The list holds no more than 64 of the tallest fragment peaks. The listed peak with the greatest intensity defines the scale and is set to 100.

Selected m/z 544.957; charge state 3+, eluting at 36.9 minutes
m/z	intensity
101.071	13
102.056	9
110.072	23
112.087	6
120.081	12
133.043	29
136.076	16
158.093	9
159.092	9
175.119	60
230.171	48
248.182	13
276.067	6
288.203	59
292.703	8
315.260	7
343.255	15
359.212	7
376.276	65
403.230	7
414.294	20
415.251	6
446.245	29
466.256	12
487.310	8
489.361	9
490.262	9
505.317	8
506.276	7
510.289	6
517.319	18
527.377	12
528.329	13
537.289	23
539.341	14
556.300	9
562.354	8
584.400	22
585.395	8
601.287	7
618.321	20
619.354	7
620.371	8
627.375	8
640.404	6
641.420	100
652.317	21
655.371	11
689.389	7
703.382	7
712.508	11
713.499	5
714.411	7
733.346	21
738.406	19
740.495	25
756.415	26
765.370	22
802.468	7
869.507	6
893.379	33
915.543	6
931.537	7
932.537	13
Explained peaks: y(1) +R (175.12) | y(2) +I (288.20) | y(3) +D (403.23) | y(4) +S (490.26) | y(5) +Q (618.32) | y(6) +D (733.35) | y(7) +C[+57.0215] (893.38) | b(1) +[+229.1629]-I (343.26) | b(2) +A (414.29) | b(3) +L (527.38) | b(4) +G (584.40) | b(5) +G (641.42) | b(6) +V (740.50) | y(1)-NH3 (158.09) | y(5)-NH3 (601.29) | a(1) (315.26) | immonium Q (101.07) | immonium R-NH3 (112.09) | immonium C(cam) (133.04) | cleaved tag (230.17)
Match: [+229.1629]-IALGGVC[+57.0215]DQSDIR (confident)
Mods: a TMT 6/10/11-plex tag on the N-terminus and carbamidomethylation on C7; Formula: C65[13C]4H118N19[15N]O23S; Calculated monoisotopic mass: 1631.8504 Da; Intensity explained: 49%; Cleavages seen: 12 of 12; Measured neutral mass: 1631.849 Da; Order not fixed by the main ion series: none

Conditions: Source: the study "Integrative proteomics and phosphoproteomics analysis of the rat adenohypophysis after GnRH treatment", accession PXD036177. In terms of species, the sample is from Rattus norvegicus. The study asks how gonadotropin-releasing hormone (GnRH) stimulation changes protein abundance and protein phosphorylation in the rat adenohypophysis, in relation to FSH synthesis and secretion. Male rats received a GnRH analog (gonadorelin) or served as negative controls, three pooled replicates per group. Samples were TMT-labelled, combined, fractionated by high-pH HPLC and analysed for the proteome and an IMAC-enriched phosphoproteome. Sample conditions: material: adenohypophysis; multiplexed conditions: negative control and GnRH (gonadorelin) treated. Enzymatic digestion was performed using trypsin. Tandem mass spectra were obtained on Q Exactive HF by means of HCD fragmentation.